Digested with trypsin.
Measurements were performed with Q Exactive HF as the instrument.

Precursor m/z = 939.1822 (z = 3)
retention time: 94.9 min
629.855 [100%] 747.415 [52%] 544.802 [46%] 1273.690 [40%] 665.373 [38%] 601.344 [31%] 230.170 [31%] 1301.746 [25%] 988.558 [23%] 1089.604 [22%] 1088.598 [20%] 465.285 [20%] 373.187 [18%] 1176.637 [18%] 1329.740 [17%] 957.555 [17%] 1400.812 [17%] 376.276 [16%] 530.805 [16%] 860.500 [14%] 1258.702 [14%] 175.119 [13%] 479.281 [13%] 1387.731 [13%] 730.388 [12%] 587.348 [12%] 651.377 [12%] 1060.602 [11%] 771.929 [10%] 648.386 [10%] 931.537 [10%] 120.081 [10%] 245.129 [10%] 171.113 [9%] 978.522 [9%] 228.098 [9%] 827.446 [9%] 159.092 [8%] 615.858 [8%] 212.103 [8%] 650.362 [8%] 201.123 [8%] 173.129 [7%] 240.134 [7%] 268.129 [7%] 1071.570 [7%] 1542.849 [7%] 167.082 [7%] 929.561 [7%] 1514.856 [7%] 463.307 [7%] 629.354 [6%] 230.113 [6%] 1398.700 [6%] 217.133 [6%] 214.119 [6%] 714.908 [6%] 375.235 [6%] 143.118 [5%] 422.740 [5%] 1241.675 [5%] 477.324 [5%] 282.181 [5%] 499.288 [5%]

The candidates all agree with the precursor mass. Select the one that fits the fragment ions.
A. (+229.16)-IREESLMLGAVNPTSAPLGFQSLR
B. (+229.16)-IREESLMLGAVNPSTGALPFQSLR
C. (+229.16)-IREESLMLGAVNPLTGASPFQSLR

Candidate B: (+229.16)-IREESLMLGAVNPSTGALPFQSLR. Match counts for b and y ions: 20 for A, 25 for B and 20 for C.

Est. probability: 0.99
Peak identities: 120.081 Imm-F; 143.118 int. LG-CO; 171.113 int. LG; 173.129 int. SL-CO; 175.119 y1; 201.123 int. SL; 212.103 int. NP; 214.119 int. VN; 217.133 int. PF-CO; 230.113 int. TGA; 230.170 intact tag; 245.129 int. PF; 282.181 int. ALP; 373.187 int. PFQ; 375.235 y3; 422.740 b5(2+); 479.281 b6(2+); 544.802 b7(2+); 601.344 b8(2+); 629.855 b9(2+); 650.362 y5; 665.373 b10(2+); 714.908 b11(2+); 730.388 y6-NH3; 747.415 y6; 771.929 b12(2+); 827.446 b5-NH3; 860.500 y7; 929.561 a6; 931.537 y8; 957.555 b6; 978.522 b17(2+); 988.558 y9; 1060.602 a7; 1071.570 b7-NH3; 1088.598 b7; 1089.604 y10; 1176.637 y11; 1241.675 b9-NH3; 1258.702 b9; 1273.690 y12; 1301.746 a10; 1329.740 b10; 1387.731 y13; 1514.856 a12; 1542.849 b12